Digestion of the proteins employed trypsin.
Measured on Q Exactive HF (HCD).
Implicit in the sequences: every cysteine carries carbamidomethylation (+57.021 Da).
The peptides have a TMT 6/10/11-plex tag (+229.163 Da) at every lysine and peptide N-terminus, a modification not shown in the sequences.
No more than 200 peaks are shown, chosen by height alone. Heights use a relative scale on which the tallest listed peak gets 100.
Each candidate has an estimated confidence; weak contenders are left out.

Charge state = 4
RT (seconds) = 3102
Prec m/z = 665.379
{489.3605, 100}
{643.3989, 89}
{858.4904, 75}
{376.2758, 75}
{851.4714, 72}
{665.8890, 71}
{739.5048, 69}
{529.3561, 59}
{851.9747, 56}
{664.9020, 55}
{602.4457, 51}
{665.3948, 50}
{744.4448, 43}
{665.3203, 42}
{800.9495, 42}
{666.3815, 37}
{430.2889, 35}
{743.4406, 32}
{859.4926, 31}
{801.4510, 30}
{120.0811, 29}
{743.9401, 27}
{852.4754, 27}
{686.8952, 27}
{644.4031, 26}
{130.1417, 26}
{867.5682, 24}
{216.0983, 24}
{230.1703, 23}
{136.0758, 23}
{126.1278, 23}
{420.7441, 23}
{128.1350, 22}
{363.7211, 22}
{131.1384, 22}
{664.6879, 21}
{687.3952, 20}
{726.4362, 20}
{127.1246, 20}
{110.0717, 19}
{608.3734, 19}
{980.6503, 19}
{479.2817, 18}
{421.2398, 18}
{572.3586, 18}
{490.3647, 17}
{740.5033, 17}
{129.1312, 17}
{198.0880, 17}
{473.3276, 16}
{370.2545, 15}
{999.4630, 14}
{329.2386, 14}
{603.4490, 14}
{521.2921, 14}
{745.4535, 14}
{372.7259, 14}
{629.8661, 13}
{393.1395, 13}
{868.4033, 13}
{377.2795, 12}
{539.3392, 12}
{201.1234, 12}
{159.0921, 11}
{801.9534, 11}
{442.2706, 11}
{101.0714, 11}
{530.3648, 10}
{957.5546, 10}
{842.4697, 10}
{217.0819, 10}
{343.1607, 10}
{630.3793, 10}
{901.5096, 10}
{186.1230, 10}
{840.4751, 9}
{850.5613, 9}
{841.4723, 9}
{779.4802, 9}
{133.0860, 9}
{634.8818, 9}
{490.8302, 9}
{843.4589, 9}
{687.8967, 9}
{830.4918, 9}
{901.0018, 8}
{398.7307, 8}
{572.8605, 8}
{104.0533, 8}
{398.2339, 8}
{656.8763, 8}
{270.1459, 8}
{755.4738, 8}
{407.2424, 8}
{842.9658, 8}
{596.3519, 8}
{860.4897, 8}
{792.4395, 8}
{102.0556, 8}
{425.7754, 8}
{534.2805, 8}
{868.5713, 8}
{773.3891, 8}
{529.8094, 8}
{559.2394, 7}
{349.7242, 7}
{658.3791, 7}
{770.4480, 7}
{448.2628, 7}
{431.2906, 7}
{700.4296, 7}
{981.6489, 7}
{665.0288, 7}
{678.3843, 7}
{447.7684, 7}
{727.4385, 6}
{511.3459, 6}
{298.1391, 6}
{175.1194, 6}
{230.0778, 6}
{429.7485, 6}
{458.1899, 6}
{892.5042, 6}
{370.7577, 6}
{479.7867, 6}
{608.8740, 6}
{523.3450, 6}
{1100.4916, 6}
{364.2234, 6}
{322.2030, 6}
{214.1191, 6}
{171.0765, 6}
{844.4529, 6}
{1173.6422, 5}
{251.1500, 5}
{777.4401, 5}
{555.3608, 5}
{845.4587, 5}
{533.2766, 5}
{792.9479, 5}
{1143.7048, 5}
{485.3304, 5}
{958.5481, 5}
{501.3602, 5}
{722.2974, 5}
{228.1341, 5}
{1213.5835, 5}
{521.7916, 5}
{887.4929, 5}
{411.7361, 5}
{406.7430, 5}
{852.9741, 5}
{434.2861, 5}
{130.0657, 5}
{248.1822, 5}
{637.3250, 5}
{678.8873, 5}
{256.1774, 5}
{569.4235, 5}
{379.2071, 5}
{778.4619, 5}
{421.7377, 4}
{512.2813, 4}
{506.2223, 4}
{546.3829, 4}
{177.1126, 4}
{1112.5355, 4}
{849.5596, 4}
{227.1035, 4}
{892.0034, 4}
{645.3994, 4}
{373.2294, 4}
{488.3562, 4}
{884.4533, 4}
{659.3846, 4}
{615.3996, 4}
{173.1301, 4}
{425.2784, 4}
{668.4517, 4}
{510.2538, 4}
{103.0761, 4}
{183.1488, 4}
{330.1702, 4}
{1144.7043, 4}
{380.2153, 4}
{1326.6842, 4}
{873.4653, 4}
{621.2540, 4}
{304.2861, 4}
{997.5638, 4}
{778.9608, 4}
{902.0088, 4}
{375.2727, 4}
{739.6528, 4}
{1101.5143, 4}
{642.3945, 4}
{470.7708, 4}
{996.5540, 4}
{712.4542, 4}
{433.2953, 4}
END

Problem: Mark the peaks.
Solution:
* 101.0714 = imm Q
* 110.0717 = imm H
* 126.1278 = tag reporter
* 127.1246 = tag reporter
* 128.1350 = tag reporter
* 129.1312 = tag reporter
* 130.1417 = tag reporter
* 131.1384 = tag reporter
* 136.0758 = imm Y
* 173.1301 = internal-TV-CO
* 186.1230 = internal-VN-CO
* 198.0880 = internal-NT-H2O
* 201.1234 = internal-TV
* 214.1191 = internal-VN
* 216.0983 = internal-NT
* 217.0819 = internal-TD
* 228.1341 = internal-LN
* 230.0778 = internal-ND
* 230.1703 = intact tag
* 251.1500 = internal-HI
* 329.2386 = b(1)
* 343.1607 = internal-DLN
* 370.2545 = y(4)++
* 370.7577 = y(4)++ M+1
* 376.2758 = y(1)
* 377.2795 = y(1) M+1
* 379.2071 = internal-LQH
* 393.1395 = internal-NDY
* 425.7754 = y(5)-NH3++
* 430.2889 = b(2)
* 431.2906 = b(2) M+1
* 434.2861 = y(5)++
* 458.1899 = internal-DLND
* 489.3605 = y(2)
* 490.3647 = y(2) M+1
* 490.8302 = y(6)++
* 501.3602 = a(3)
* 506.2223 = internal-LNDY
* 511.3459 = b(3)-H2O
* 529.3561 = b(3)
* 572.3586 = y(7)++
* 572.8605 = y(7)++ M+1
* 602.4457 = y(3)
* 603.4490 = y(3) M+1
* 615.3996 = a(4)
* 629.8661 = y(8)++
* 643.3989 = b(4)
* 644.4031 = b(4) M+1
* 678.3843 = y(9)-NH3++
* 678.8873 = y(9)-NH3++ M+1
* 686.8952 = y(9)++
* 687.3952 = y(9)++ M+1
* 687.8967 = y(9)++ M+2
* 726.4362 = b(5)-H2O
* 727.4385 = b(5)-H2O M+1
* 739.5048 = y(4)
* 740.5033 = y(4) M+1
* 743.4406 = y(10)++
* 743.9401 = y(10)++ M+1
* 744.4448 = b(5)
* 745.4535 = b(5) M+1
* 792.4395 = y(11)-NH3++
* 792.9479 = y(11)-NH3++ M+1
* 800.9495 = y(11)++
* 801.4510 = y(11)++ M+1
* 801.9534 = y(11)++ M+2
* 830.4918 = a(6)
* 840.4751 = b(6)-H2O
* 841.4723 = b(6)-H2O M+1
* 842.4697 = y(12)-H2O++
* 842.9658 = y(12)-H2O++ M+1
* 851.4714 = y(12)++
* 851.9747 = y(12)++ M+1
* 852.4754 = y(12)++ M+2
* 852.9741 = y(12)++ M+3
* 858.4904 = b(6)
* 859.4926 = b(6) M+1
* 860.4897 = b(6) M+2
* 867.5682 = y(5)
* 868.5713 = y(5) M+1
* 892.0034 = y(13)-H2O++
* 892.5042 = y(13)-NH3++
* 901.0018 = y(13)++
* 901.5096 = y(13)++ M+1
* 902.0088 = y(13)++ M+2
* 957.5546 = b(7)
* 980.6503 = y(6)
* 981.6489 = y(6) M+1
* 1143.7048 = y(7)
* 1144.7043 = y(7) M+1
* 1173.6422 = b(9)

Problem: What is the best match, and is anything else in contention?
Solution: VTVNTNVTDLNDYLQHILK - 99%